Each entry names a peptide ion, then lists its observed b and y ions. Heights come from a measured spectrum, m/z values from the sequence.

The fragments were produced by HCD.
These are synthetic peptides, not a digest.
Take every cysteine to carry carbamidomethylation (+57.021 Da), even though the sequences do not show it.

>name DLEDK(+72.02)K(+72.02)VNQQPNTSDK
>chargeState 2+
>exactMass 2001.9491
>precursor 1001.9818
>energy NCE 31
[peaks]
661.315=1000 "y6"
1031.475=644 "y9"
1130.544=292 "y10"
873.420=234 "b6"
789.374=221 "y7"
673.304=218 "b5"
1330.660=189 "y11"
229.118=174 "b2"
349.172=166 "y3"
262.140=154 "y2"
972.488=145 "b7"
917.432=131 "y8"
564.262=118 "y5"
358.161=107 "b3"
147.113=96 "y1"
450.219=93 "y4"
1214.590=79 "b9"
765.892=72 "y12 2+"
1342.649=46 "b10"
473.188=38 "b4"
459.220=25 "y8 2+"
1553.744=20 "b12"
1530.776=15 "y12"
1645.803=12 "y13"
665.833=5 "y11 2+"
1086.531=5 "b8"
//

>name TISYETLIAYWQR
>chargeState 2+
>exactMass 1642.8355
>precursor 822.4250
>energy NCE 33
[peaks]
1429.711=1000 "y11"
215.139=947 "b2"
175.119=691 "y1"
836.441=665 "y6"
1050.573=661 "y8"
723.357=629 "y5"
1179.616=455 "y9"
949.525=385 "y7"
652.320=290 "y4"
1342.679=242 "y10"
302.171=184 "b3"
489.257=168 "y3"
303.178=82 "y2"
594.277=72 "b5"
//

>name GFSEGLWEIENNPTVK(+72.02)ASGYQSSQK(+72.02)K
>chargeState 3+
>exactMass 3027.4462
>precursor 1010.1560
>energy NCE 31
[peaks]
1084.527=1000 "y9"
1155.564=752 "y10"
1355.680=648 "y11"
997.495=557 "y8"
649.352=458 "y5"
347.229=389 "y2"
147.113=288 "y1"
591.277=265 "b6"
826.928=250 "y14 2+"
562.320=232 "y4"
777.410=222 "y6"
940.473=207 "y7"
906.399=188 "b8"
777.357=165 "b7"
778.402=126 "y13 2+"
205.097=120 "b2"
1019.483=115 "b9"
475.287=114 "y3"
292.129=112 "b3"
1454.749=105 "y12"
1376.612=85 "b12"
678.344=83 "y11 2+"
1148.526=71 "b10"
1652.849=66 "y14"
478.193=59 "b5"
1673.781=56 "b15"
421.172=55 "b4"
727.878=48 "y12 2+"
578.286=48 "y10 2+"
1062.034=47 "y18 2+"
542.767=44 "y9 2+"
1262.569=36 "b11"
1005.492=33 "y17 2+"
883.950=30 "y15 2+"
1574.712=22 "b14"
389.209=21 "y6 2+"
1341.620=20 "b24 2+"
470.740=16 "y7 2+"
940.971=14 "y16 2+"
1219.595=14 "y20 2+"
972.971=14 "b17 2+"
1555.796=13 "y13"
1412.685=4 "y24 2+"
1441.678=2 "b25 2+"
//

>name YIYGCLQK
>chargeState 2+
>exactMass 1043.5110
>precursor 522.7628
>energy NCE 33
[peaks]
768.371=1000 "y6"
605.308=255 "y5"
147.113=151 "y1"
277.155=119 "b2"
881.455=117 "y7"
275.171=101 "y2"
388.255=91 "y3"
548.286=88 "y4"
384.689=26 "y6 2+"
440.218=12 "b3"
//

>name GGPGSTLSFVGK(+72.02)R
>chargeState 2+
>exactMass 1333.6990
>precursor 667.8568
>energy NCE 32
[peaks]
765.425=1000 "y6"
979.557=572 "y8"
878.509=538 "y7"
610.835=450 "y11 2+"
432.257=423 "y3"
678.393=338 "y5"
1123.611=270 "y10"
1066.589=258 "y9"
531.325=248 "y4"
269.124=217 "b4"
175.119=188 "y1"
356.156=119 "b5"
212.103=118 "b3"
457.204=60 "b6"
570.288=30 "b7"
375.235=24 "y2"
115.050=21 "b2"
657.320=12 "b8"
1220.663=12 "y11"
804.389=7 "b9"
383.216=7 "y6 2+"
439.758=7 "y7 2+"
903.457=3 "b10"
580.801=2 "b12 2+"
960.479=2 "b11"
//

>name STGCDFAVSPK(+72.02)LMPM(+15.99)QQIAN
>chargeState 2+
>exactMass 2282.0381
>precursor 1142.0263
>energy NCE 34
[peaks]
817.387=1000 "y7"
204.098=260 "y2"
133.061=195 "y1"
573.299=138 "y5"
948.428=124 "y8"
189.087=97 "b2"
//

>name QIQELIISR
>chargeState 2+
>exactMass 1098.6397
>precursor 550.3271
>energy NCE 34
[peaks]
601.403=1000 "y5"
488.319=827 "y4"
175.119=686 "y1"
730.446=667 "y6"
375.235=379 "y3"
370.208=342 "b3"
499.251=180 "b4"
612.335=40 "b5"
244.663=17 "y4 2+"
242.150=16 "b2"
301.205=14 "y5 2+"
//

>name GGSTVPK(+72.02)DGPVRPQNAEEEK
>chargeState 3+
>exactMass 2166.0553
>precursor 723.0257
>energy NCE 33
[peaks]
883.439=1000 "y15 2+"
677.341=130 "y12 2+"
203.103=108 "y3 2+"
147.113=84 "y1"
1353.676=80 "y12"
834.913=65 "y14 2+"
932.974=61 "y16 2+"
276.155=60 "y2"
734.855=55 "y13 2+"
1468.703=45 "y13"
944.432=38 "y8"
405.198=32 "y3"
402.198=27 "b5"
303.130=26 "b4"
534.241=23 "y4"
1100.533=16 "y9"
605.278=14 "y5"
202.082=14 "b3"
1296.654=12 "y11"
115.050=12 "b2"
719.321=9 "y6"
499.251=7 "b6"
550.770=7 "y9 2+"
//

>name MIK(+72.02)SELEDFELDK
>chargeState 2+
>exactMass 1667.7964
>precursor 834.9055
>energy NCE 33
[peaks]
1224.563=1000 "y10"
445.248=475 "b3"
1424.679=459 "y11"
147.113=391 "y1"
1137.531=358 "y9"
1008.488=343 "y8"
651.335=338 "y5"
766.362=283 "y6"
895.404=282 "y7"
262.140=246 "y2"
375.224=218 "y3"
245.132=213 "b2"
504.266=203 "y4"
712.843=85 "y11 2+"
1407.671=58 "b11"
//

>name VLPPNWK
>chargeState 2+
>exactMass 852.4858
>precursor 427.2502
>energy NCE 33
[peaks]
641.341=1000 "y5"
544.288=738 "y4"
321.174=436 "y5 2+"
333.192=206 "y2"
213.160=159 "b2"
447.235=112 "y3"
147.113=75 "y1"
272.648=17 "y4 2+"
//

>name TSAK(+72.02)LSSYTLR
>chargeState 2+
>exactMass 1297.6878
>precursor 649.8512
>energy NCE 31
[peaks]
839.462=1000 "y7"
726.378=706 "y6"
175.119=656 "y1"
460.240=248 "b4"
639.346=209 "y5"
189.087=207 "b2"
1039.578=196 "y8"
1110.615=120 "y9"
520.293=112 "y8 2+"
573.324=68 "b5"
389.251=51 "y3"
1197.647=50 "y10"
552.314=25 "y4"
506.253=7 "b9 2+"
//

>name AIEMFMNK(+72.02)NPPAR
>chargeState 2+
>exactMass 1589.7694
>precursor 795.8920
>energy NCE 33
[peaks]
440.262=1000 "y4"
185.128=503 "b2"
314.171=429 "b3"
999.504=331 "y8"
868.464=323 "y7"
175.119=321 "y1"
1146.572=269 "y9"
554.305=250 "y5"
343.209=152 "y3"
754.421=126 "y6"
1277.613=74 "y10"
445.212=69 "b4"
1037.479=33 "b8"
837.363=33 "b7"
1406.656=28 "y11"
246.156=23 "y2"
//